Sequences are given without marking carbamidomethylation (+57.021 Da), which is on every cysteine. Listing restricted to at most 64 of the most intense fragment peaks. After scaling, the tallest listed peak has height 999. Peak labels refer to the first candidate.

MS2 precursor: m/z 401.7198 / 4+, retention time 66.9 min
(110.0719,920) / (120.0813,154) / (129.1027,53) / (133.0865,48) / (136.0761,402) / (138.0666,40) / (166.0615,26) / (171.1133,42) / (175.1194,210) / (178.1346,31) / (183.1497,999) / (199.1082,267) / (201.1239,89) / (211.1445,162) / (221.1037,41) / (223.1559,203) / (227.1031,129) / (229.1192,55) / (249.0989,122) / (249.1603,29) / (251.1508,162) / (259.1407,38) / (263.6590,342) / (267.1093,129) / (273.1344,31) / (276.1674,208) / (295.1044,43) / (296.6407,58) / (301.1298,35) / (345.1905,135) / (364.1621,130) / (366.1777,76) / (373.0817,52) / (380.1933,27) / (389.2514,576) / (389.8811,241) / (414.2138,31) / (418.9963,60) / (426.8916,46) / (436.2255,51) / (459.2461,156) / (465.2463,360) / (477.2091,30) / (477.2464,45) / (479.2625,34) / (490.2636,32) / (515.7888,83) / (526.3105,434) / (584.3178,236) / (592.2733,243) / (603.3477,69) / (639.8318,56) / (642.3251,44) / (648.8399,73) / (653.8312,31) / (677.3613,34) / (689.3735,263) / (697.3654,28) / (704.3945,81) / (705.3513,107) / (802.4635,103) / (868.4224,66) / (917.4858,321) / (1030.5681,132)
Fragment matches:
| m/z | ion |
|---|---|
| 183.1497 | a2 |
| 110.0719 | Imm-H |
| 389.2514 | y3 |
| 526.3105 | y4 |
| 136.0761 | Imm-Y |
| 465.2463 | y11 3+ |
| 263.6590 | y4 2+ |
| 917.4858 | y7 |
| 199.1082 | internal PE-CO |
| 689.3735 | y5 |
| 592.2733 | internal PEHID |
| 389.8811 | y9 3+ |
| 584.3178 | y9 2+ |
| 175.1194 | y1 |
| 276.1674 | y2 |
| 223.1559 | internal HI-CO |
| 251.1508 | internal HI |
| 211.1445 | b2 |
| 459.2461 | y7 2+ |
| 345.1905 | y5 2+ |
| 1030.5681 | y8 |
| 364.1621 | internal PEH |
| 227.1031 | internal PE |
| 267.1093 | internal EH |
| 249.0989 | internal EH-H2O |
| 802.4635 | y6 |
| 201.1239 | internal ID-CO |
| 515.7888 | y8 2+ |
| 366.1777 | internal HID |
| 648.8399 | y10 2+ |
| 639.8318 | y10-H2O 2+ |
| 229.1192 | internal ID |
| 477.2464 | internal IPEH |
| 259.1407 | y2-NH3 |
| 301.1298 | internal YH |
| 479.2625 | internal HIDI |
| 414.2138 | internal IYH |
| 273.1344 | internal YH-CO |
| 697.3654 | y11 2+ |
| 380.1933 | internal EHI |
Proposed peptide: PIPEHIDIYHLTR [very high, 99%]
Modified residues: none
Error: -1.1 ppm
Backbone bonds with an ion: 11 of 12
Taxon: Homo sapiens

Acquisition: The biological material was derived from Homo sapiens. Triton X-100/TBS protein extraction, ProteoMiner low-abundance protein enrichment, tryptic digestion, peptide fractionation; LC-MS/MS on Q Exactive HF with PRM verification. Conditions of this sample: material: kidney tissue; method: LC-MS/MS, Q Exactive HF. Acquired with HCD fragmentation.